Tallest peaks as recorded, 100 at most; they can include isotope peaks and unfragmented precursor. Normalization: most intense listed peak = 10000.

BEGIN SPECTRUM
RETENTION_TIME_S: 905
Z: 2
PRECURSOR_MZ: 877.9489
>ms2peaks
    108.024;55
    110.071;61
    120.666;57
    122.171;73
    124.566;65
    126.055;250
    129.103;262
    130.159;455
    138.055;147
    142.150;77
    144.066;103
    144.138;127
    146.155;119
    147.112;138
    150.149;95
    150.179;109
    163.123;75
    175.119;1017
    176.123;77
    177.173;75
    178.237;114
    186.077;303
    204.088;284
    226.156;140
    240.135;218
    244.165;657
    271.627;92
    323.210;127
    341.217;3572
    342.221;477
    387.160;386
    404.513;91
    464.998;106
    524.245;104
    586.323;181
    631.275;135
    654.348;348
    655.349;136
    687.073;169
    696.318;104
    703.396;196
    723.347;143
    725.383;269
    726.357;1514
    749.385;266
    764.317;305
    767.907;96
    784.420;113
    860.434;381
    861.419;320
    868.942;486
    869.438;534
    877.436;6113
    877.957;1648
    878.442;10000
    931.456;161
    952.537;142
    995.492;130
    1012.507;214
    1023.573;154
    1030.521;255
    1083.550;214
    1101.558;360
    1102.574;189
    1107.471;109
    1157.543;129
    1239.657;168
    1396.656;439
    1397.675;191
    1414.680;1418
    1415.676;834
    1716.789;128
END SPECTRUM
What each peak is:
- y1, 147.112
- y2, 244.165
- y3, 341.217
- y6, 654.348
- y7, 725.383
- y9, 952.537
- y10, 1023.573
- y12, 1239.657
- y15^2, 749.385
- b6, 631.275
- b9, 931.456
- b10, 1030.521
- b11, 1101.558
- b14, 1414.680
- y1-H2O, 129.103
- y2-H2O, 226.156
- y3-H2O, 323.210
- b2-H2O, 240.135
- b10-H2O, 1012.507
- b11-H2O, 1083.550
- b14-H2O, 1396.656
- precursor-H2O^2, 868.942
- y3 isotope, 342.221
- y6 isotope, 655.349
- precursor-H2O^2 isotope, 869.438
- b14 isotope, 1415.676
Interpretation: EKGSNDTAKVAPTDPPK
Confidence: almost certain, 99%
Modifications: none | Calculated mass: 1753.8846 Da | Matched intensity: 31% | Bond coverage: 11 of 16 | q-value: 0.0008 | Species: Diaphorina citri | Observed mass: 1753.883 Da | Order taken from the database: E1-K2, G3-N5, P12-D14

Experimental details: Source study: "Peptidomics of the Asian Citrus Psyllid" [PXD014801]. The sample was prepared from Diaphorina citri. The peptides were analyzed without enzymatic digestion. The measurements were made on Orbitrap Fusion Lumos.